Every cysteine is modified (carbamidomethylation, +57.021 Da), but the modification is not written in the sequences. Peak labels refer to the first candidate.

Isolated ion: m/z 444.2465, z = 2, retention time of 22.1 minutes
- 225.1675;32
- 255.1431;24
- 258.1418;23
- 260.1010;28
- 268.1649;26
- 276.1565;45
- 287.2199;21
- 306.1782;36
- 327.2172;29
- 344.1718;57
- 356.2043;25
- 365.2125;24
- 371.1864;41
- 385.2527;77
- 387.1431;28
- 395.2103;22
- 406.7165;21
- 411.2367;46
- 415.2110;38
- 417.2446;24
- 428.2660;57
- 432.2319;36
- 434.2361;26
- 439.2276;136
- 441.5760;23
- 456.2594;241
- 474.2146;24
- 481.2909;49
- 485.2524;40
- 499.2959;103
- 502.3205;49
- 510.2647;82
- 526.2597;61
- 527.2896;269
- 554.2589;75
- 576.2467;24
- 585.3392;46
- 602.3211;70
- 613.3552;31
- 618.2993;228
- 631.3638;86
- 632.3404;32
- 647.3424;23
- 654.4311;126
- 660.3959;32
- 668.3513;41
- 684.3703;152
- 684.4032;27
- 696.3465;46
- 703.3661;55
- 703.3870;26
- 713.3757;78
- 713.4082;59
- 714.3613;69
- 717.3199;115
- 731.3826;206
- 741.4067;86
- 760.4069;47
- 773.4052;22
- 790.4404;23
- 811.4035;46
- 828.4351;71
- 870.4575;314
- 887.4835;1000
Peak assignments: 432.2319 y3, 618.2993 y5, 731.3826 y6, 327.2172 b3, 456.2594 b4, 527.2896 b5, 713.3757 b6, 344.1718 y2-NH3, 415.2110 y3-NH3, 714.3613 y6-NH3, 439.2276 b4-NH3, 510.2647 b5-NH3, 255.1431 b5-H2O++, 696.3465 b6-NH3, 499.2959 a5, 887.4835 parent
Leading candidate: RLGEAWR
Match probability: 99%
Mods: none
Molecular formula: C39H62N14O10
Mass error: +1.3 ppm
Matched intensity: 52%
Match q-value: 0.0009
Protein's organism: Homo sapiens
Observed mass: 886.478 Da

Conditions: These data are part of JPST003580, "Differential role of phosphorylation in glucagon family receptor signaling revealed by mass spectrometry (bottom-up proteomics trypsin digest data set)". The sample was prepared from Homo sapiens. Sample conditions: strain: FreeStyle 293-F; material: cells; treatment: glucagon (1-29); dose: 1 µM; time: 10 min. The proteins were cleaved with trypsin.